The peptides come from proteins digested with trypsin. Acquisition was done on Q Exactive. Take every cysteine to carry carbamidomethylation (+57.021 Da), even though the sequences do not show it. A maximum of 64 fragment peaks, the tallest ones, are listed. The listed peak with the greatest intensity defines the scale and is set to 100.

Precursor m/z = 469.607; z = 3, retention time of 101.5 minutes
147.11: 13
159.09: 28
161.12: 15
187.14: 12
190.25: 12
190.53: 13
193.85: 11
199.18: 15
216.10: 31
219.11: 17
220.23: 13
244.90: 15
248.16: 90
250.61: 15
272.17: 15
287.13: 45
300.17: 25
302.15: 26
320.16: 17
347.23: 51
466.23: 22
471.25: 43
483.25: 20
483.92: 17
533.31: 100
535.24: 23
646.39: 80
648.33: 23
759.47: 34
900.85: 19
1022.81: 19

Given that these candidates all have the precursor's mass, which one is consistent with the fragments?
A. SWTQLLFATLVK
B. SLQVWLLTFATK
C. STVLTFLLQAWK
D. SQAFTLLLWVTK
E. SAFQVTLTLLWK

Select D (SQAFTLLLWVTK).

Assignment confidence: 99%
Ions assigned: 147.11: y_1 | 159.09: immonium W | 216.10: b_2 | 219.11: internal-AF | 248.16: y_2 | 272.17: internal-LW-CO | 287.13: b_3 | 300.17: internal-LW | 302.15: internal-AFT-H2O | 320.16: internal-AFT | 347.23: y_3 | 533.31: y_4 | 646.39: y_5 | 648.33: b_6 | 759.47: y_6